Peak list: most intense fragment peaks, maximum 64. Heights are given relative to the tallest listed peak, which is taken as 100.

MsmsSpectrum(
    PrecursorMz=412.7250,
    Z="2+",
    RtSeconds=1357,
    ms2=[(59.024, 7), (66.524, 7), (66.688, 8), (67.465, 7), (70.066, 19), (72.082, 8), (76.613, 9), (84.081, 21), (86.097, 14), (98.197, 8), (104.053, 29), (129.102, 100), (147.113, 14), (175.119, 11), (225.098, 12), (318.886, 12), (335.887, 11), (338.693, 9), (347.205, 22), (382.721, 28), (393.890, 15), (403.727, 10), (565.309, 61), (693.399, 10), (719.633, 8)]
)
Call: MKGSVFR
Certainty: 0.90
Competing matches: none close
Chemical formula: C36H61N11O9S; Monoisotopic mass: 823.4374 Da; Error: -2.4 ppm; Explained intensity: 39%; Bonds covered: 3 of 6; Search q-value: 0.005; Residues whose order the peaks leave open: G3-F6
Peak annotations:
- 72.08: immonium V
- 84.08: immonium K-NH3
- 104.05: immonium M
- 175.12: y1
- 338.69: y6-NH3++
- 347.21: y6++
- 403.73: prec-H2O++
- 565.31: y5
- 693.40: y6

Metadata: The sample originates from Bacillus atrophaeus ATCC 9372. Conditions of this sample: strain: ATCC 9372; material: spores; extract: SDS-PAGE single band, trypsin digest. Protease: trypsin. Note that the instrument was Q Exactive HF.